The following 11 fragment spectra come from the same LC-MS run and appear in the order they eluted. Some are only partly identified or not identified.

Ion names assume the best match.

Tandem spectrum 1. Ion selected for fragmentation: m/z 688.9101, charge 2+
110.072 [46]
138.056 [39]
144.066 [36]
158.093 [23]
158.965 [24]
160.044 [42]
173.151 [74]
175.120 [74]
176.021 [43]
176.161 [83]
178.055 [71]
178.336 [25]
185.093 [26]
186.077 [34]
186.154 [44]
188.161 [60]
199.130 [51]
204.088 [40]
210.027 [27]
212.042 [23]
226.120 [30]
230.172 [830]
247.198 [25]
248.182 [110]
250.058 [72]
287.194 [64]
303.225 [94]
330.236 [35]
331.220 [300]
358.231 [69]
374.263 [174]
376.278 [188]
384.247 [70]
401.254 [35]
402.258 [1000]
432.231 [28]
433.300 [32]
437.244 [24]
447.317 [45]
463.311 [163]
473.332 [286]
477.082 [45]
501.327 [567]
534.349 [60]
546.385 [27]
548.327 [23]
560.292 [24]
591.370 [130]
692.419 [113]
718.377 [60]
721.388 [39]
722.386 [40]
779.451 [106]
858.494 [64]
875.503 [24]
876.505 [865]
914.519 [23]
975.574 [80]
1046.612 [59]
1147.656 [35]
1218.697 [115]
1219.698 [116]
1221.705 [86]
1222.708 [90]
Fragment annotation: y1 (376.278), y2 (463.311), y3 (534.349), y4 (591.370), y5 (692.419), y6 (779.451), y7 (876.505), y8 (975.574), y9 (1046.612), b1 (331.220), b2 (402.258), b3 (501.327), b8 (914.519), y7-H2O (858.494), b2-H2O (384.247), a1 (303.225), a2 (374.263), a3 (473.332), internal PS (185.093), whole tag (230.172)
Plausible peptides:
1. (tmt)-TAVPSTGASK(tmt)	firm
Mods: a TMT 6/10/11-plex tag on the N-terminus and a TMT 6/10/11-plex tag on K10 | Protein's organism: Homo sapiens | Measured neutral mass: 1375.806 Da | Termini: one end was not made by the enzyme

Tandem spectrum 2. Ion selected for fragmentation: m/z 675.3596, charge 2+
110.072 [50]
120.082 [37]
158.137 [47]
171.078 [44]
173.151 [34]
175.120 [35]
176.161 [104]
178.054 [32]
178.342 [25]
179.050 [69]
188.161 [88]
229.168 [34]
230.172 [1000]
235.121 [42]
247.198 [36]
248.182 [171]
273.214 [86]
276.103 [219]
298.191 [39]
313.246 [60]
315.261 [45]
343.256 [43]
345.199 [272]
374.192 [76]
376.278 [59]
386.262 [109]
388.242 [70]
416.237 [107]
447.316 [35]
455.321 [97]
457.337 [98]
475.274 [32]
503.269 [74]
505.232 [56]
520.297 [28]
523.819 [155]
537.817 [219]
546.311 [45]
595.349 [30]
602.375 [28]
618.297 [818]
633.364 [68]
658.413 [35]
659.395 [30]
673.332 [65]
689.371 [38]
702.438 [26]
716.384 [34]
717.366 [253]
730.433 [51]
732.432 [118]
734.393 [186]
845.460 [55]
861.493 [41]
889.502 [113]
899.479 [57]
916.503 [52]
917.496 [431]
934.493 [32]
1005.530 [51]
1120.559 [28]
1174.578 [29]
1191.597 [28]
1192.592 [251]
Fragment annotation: y1 (179.050), y2 (276.103), y3 (633.364), y4 (732.432), y6 (934.493), y7 (1005.530), b1 (345.199), b2 (416.237), b3 (503.269), b4 (618.297), b5 (717.366), b6²⁺ (537.817), a2 (388.242), a3 (475.274), a5 (689.371), internal SDVK(tmt) (659.395), whole tag (230.172)
Plausible peptides:
1. (tmt)-DASDVK(tmt)PC(cam)	firm
Mods: a TMT 6/10/11-plex tag on the N-terminus, a TMT 6/10/11-plex tag on K6 and carbamidomethylation on C8 | Protein's organism: Homo sapiens | Measured neutral mass: 1348.705 Da | Termini: one end was not made by the enzyme

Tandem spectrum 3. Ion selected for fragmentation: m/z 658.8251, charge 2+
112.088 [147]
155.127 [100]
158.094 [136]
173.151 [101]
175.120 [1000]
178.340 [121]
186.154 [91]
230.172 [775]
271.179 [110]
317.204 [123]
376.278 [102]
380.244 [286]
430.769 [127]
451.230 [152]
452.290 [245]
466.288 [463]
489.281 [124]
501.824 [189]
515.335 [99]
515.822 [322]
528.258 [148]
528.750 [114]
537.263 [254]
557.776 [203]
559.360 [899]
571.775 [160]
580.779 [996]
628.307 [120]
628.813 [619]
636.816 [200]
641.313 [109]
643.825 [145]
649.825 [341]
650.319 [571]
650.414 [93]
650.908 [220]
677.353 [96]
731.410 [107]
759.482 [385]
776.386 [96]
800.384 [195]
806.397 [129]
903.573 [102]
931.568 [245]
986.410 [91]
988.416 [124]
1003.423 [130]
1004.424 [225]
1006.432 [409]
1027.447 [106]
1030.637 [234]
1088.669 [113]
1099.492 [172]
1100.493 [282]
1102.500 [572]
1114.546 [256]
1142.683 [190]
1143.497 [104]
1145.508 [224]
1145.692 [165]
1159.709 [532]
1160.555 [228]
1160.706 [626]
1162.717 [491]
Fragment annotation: y1 (175.120), y4 (489.281), b1 (317.204), b4 (677.353), y1-NH3 (158.094), prec-H2O²⁺ (649.825), prec-NH3²⁺ (650.319), imm. R-NH3 (112.088), whole tag (230.172)
Plausible peptides:
1. (tmt)-STMQELNSR with a sodium ion in place of a proton (+21.982 Da); the site is not settled	tentative
Measured neutral mass: 1315.636 Da

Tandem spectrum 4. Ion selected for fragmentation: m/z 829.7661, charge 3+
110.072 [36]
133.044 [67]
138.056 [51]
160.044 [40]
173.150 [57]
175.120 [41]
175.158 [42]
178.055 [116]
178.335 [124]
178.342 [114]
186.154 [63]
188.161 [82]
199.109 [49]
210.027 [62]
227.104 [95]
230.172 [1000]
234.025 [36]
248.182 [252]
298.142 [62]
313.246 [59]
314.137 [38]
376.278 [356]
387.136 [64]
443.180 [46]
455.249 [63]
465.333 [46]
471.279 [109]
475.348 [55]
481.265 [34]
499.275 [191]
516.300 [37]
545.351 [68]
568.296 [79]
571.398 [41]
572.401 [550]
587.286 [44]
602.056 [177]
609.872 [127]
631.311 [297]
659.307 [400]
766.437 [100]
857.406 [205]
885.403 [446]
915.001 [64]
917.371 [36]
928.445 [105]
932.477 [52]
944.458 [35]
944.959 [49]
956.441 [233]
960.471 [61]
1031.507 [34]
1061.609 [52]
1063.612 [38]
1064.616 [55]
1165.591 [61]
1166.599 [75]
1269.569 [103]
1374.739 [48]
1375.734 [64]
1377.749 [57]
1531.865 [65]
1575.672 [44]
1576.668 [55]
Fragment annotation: y1 (376.278), y2 (475.348), y3 (572.401), y4²⁺ (465.333), y5²⁺ (545.351), y6²⁺ (609.872), y9 (1531.865), y9²⁺ (766.437), y12²⁺ (915.001), b3 (499.275), b4 (659.307), b6 (885.403), b7 (956.441), b10 (1269.569), b3-H2O (481.265), a3 (471.279), a4 (631.311), a6 (857.406), a7 (928.445), internal PEA (298.142), internal PTD (314.137), internal C(cam)PE (387.136), internal PTDE (443.180), internal PTDEC(cam)K(tmt) (960.471), imm. C(cam) (133.044), whole tag (230.172)
Plausible peptides:
1. (tmt)-E(-h2o)GTC(cam)PEAPTDEC(cam)K(tmt)PVK(tmt)	tentative
2. (tmt)-EGT(-h2o)C(cam)PEAPTDEC(cam)K(tmt)PVK(tmt)	tentative
The peaks do not settle the modification site.
Protein's organism: Homo sapiens | Measured neutral mass: 2486.276 Da

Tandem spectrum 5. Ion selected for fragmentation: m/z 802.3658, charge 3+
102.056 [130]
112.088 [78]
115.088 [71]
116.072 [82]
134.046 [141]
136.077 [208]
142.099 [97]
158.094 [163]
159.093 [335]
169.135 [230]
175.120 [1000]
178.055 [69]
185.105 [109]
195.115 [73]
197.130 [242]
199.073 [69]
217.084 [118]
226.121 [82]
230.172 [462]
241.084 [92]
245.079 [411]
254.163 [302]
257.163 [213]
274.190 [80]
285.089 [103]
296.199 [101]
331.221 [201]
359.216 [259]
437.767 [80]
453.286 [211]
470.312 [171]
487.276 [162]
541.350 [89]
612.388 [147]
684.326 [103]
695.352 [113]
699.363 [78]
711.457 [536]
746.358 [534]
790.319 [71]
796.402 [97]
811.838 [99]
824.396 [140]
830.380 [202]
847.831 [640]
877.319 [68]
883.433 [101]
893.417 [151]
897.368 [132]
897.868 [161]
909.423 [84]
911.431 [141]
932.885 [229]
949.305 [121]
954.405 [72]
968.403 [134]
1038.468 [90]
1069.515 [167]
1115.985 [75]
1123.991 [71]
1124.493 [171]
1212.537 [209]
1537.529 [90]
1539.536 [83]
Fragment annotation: nothing assigned
Plausible peptides: not identified
Measured neutral mass: 2404.076 Da

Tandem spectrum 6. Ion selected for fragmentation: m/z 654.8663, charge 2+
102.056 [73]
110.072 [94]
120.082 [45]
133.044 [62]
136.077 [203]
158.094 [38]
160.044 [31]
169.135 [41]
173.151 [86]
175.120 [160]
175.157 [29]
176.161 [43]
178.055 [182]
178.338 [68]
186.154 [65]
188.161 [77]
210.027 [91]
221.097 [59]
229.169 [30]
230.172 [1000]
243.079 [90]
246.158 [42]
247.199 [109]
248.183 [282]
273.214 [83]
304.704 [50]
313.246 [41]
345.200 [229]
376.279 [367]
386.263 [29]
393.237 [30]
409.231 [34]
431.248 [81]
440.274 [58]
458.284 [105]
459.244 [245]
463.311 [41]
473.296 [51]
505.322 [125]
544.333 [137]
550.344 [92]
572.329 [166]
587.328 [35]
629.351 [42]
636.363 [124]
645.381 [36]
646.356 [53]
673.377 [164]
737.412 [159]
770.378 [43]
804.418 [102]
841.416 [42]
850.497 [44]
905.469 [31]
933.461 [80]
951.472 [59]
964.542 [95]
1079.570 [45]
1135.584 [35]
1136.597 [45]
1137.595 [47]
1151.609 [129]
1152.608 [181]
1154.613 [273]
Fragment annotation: y1 (376.279), y2 (505.322), y3 (636.363), y4 (737.412), y5 (850.497), y6 (964.542), b1 (345.200), b2 (459.244), b3 (572.329), b4 (673.377), b5 (804.418), b6 (933.461), a2 (431.248), a3 (544.333), a4 (645.381), a6 (905.469), prec-NH3²⁺ (646.356), imm. E (102.056), whole tag (230.172)
Plausible peptides:
1. (tmt)-DNLTMEK(tmt)	firm
Mods: a TMT 6/10/11-plex tag on the N-terminus and a TMT 6/10/11-plex tag on K7 | Protein's organism: Homo sapiens | Measured neutral mass: 1307.718 Da | Termini: one end was not made by the enzyme

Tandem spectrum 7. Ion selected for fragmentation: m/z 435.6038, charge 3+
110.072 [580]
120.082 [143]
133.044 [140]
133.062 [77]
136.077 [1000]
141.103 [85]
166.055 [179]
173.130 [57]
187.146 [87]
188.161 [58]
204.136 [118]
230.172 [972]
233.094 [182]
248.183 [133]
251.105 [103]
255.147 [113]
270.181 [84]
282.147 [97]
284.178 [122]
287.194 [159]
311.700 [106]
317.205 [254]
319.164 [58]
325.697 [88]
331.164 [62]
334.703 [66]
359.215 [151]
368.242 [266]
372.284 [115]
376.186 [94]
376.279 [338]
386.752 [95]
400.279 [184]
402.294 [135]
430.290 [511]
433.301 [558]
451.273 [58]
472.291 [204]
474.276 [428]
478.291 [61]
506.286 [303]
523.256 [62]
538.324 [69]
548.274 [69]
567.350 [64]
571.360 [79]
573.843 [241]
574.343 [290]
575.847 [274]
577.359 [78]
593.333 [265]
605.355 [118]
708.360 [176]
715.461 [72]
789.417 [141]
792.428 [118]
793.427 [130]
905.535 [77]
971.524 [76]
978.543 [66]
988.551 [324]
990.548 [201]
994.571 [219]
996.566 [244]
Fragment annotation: nothing assigned
Plausible peptides: no reliable match
Measured neutral mass: 1303.790 Da

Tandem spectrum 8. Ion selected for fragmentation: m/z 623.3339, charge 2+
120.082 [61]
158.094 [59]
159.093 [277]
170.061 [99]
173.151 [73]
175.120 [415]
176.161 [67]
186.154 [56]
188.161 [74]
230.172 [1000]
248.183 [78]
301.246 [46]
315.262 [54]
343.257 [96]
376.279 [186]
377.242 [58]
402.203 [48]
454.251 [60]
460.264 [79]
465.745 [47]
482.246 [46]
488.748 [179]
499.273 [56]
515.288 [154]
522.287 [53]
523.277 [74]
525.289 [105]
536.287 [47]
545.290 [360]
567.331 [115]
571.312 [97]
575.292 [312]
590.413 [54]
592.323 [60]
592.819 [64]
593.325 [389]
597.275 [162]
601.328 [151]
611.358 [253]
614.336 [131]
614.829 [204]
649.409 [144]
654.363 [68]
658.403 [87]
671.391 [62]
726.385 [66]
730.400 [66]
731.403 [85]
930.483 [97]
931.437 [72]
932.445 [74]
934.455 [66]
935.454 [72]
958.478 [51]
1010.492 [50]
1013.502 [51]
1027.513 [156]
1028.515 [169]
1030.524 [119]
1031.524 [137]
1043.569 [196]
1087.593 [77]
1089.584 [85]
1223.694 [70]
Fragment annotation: y1 (175.120), y5 (649.409), b2 (482.246), b3 (597.275), b6 (958.478), y1-NH3 (158.094), a2 (454.251), a6 (930.483), prec-H2O²⁺ (614.336), prec-NH3²⁺ (614.829), imm. F (120.082), whole tag (230.172)
Plausible peptides:
1. (tmt)-TEDTIFLR plus a sodium ion in place of a proton (+21.982 Da), site not determined	tentative
Measured neutral mass: 1244.653 Da

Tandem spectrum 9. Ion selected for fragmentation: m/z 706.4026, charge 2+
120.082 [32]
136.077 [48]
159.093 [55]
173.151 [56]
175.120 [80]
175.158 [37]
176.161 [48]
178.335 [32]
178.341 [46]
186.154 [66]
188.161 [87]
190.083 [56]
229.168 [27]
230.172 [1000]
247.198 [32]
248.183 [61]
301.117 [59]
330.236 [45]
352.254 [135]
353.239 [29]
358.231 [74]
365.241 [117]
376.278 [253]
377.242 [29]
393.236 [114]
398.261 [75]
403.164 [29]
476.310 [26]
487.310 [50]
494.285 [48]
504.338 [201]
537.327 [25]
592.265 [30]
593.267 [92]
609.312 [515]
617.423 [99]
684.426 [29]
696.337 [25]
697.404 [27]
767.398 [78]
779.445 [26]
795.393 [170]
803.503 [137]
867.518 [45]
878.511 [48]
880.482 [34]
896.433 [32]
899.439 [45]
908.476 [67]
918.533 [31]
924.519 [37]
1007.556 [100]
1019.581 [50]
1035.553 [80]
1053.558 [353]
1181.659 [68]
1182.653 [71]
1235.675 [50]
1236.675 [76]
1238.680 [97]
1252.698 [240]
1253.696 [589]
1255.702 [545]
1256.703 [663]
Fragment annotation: y1 (376.278), y2 (504.338), y3 (617.423), y4 (803.503), y5 (918.533), y6 (1019.581), b1 (393.236), b2 (494.285), b3 (609.312), b4 (795.393), b5 (908.476), y2-NH3 (487.310), a1 (365.241), a4 (767.398), a5 (880.482), prec-H2O²⁺ (697.404), internal TN(deam)W (403.164), imm. Y (136.077), imm. W (159.093), whole tag (230.172)
Plausible peptides:
1. (tmt)-YTN(deam)WIQK(tmt)	firm
Mods: a TMT 6/10/11-plex tag on the N-terminus, deamidation on N3 and a TMT 6/10/11-plex tag on K7 | Protein's organism: Homo sapiens | Measured neutral mass: 1410.791 Da

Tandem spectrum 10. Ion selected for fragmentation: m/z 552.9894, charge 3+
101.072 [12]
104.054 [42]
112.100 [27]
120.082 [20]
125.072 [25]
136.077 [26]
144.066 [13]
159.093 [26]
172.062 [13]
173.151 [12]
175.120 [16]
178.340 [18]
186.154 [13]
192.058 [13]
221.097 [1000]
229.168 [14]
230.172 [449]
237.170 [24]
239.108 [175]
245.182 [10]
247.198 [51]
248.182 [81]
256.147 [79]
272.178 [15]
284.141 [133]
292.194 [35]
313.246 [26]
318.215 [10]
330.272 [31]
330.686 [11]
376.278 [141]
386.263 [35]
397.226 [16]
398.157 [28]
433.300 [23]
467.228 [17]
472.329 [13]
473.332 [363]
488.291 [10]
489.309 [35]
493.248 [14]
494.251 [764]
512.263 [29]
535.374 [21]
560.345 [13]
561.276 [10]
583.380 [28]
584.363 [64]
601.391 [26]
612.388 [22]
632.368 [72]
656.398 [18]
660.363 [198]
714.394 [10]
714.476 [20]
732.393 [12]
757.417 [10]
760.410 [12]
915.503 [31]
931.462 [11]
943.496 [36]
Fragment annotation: y1 (376.278), y2 (473.332), y2²⁺ (237.170), y3 (601.391), y4 (714.476), b3 (660.363), b3²⁺ (330.686), b4 (757.417), b5 (943.496), y3-H2O (583.380), y3-NH3 (584.363), a3 (632.368), a5 (915.503), internal PWI (397.226), imm. Q (101.072), imm. M (104.054), imm. W (159.093), whole tag (230.172)
Plausible peptides:
1. (tmt)-AMK(succ)PWIQPK(tmt)	good
Mods: a TMT 6/10/11-plex tag on the N-terminus, succinylation on K3 and a TMT 6/10/11-plex tag on K9 | Protein's organism: Bos taurus | Measured neutral mass: 1655.946 Da

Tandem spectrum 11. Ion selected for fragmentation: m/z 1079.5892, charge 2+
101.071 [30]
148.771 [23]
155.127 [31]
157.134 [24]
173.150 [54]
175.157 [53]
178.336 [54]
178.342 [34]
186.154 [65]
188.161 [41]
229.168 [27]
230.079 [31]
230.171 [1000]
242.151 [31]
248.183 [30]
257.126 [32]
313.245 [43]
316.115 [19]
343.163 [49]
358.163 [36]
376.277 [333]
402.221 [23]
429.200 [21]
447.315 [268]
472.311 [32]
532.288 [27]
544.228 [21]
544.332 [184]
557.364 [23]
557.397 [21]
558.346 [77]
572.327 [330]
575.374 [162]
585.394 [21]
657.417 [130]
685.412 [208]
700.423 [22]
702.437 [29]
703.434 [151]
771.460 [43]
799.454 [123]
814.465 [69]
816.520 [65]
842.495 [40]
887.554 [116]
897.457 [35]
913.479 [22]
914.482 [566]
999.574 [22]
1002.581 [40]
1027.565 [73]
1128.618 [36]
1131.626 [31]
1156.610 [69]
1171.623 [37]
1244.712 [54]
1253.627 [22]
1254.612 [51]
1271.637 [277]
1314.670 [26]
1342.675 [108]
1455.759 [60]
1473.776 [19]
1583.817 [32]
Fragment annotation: y1 (376.277), y2 (447.315), y3 (575.374), y4 (703.434), y5 (816.520), y6 (887.554), y7 (1002.581), y8 (1131.626), y9 (1244.712), y11 (1473.776), b2 (572.327), b3 (685.412), b4 (799.454), b5 (914.482), b6 (1027.565), b7 (1156.610), b8 (1271.637), b9 (1342.675), b10 (1455.759), b11 (1583.817), y3-H2O (557.364), y3-NH3 (558.346), b5-NH3 (897.457), b8-H2O (1253.627), b8-NH3 (1254.612), a2 (544.332), a3 (657.417), a4 (771.460), a6 (999.574), a7 (1128.618), internal ND (230.079), internal LQ (242.151), internal QQ (257.126), internal EDA (316.115), internal LND (343.163), internal DLE (358.163), internal LEDA (429.200), imm. Q (101.071), whole tag (230.171)
Plausible peptides:
1. (tmt)-NK(succ)LNDLEDALQQAK(tmt)	good
Mods: a TMT 6/10/11-plex tag on the N-terminus, succinylation on K2 and a TMT 6/10/11-plex tag on K14 | Protein's organism: Homo sapiens | Measured neutral mass: 2157.164 Da

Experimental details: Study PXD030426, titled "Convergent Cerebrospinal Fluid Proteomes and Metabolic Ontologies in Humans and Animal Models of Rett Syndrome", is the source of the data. The study covers Homo sapiens and Rattus norvegicus. The study compares proteomes of wild type and Mecp2 knockout rat cortex, hippocampus and cerebrospinal fluid at postnatal day 25, cerebrospinal fluid of Rett syndrome patients before and after recombinant IGF-1 treatment, and LUHMES neurons carrying Mecp2 knockout or disease-associated point mutations. Tissue and cell samples were TMT-labelled; cerebrospinal fluid was measured label-free. Only two TMT pooled runs are deposited here. Tissue lysed in 8 M urea Tris buffer with protease and phosphatase inhibitors, trypsin digested overnight, TMT labelled and pooled; analysed on Orbitrap Fusion Lumos. Proteins were subjected to digestion with trypsin. Fragment spectra were generated by HCD and measured on Orbitrap Fusion Lumos.